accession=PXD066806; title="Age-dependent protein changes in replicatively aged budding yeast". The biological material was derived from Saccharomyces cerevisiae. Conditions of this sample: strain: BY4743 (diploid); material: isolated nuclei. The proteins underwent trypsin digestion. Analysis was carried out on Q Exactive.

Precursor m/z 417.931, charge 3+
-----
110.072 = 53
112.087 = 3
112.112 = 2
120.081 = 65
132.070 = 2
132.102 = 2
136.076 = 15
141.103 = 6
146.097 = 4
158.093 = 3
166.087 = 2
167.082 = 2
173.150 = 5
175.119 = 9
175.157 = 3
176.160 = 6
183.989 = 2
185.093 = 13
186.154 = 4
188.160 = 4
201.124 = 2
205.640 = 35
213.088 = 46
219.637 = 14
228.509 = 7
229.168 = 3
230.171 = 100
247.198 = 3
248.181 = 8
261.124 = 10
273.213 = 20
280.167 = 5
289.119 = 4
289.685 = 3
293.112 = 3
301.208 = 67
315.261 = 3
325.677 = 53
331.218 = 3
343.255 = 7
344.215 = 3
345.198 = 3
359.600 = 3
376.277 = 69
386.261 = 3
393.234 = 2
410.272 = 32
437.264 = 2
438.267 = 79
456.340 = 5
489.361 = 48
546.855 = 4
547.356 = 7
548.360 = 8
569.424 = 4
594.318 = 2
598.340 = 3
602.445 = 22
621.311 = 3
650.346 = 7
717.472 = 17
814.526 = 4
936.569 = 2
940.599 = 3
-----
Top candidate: (+229.16)-AHPDLLK(+229.16)
Certainty: near certain, 99%
Monoisotopic mass: 1250.7753 Da
Share of listed intensity explained: 68%
Cleavages seen: 6 of 6
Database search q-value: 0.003
Source protein: Vacuolar protein sorting-associated protein 1 (VPS1, P21576)
Protein's organism: Saccharomyces cerevisiae
Precursor neutral mass: 1250.771 Da
Peptide ends: one end was not made by the enzyme
Order not fixed by the main ion series: none
Fragment assignments:
ion	m/z
H immonium	110.07
internal PD-CO	185.09
internal PD	213.09
b_2++	219.64
whole tag	230.17
a_1	273.21
b_1	301.21
b_4++	325.68
y_1	376.28
a_2	410.27
b_2	438.27
y_2	489.36
y_3	602.45
b_4	650.35
y_4	717.47
y_5	814.53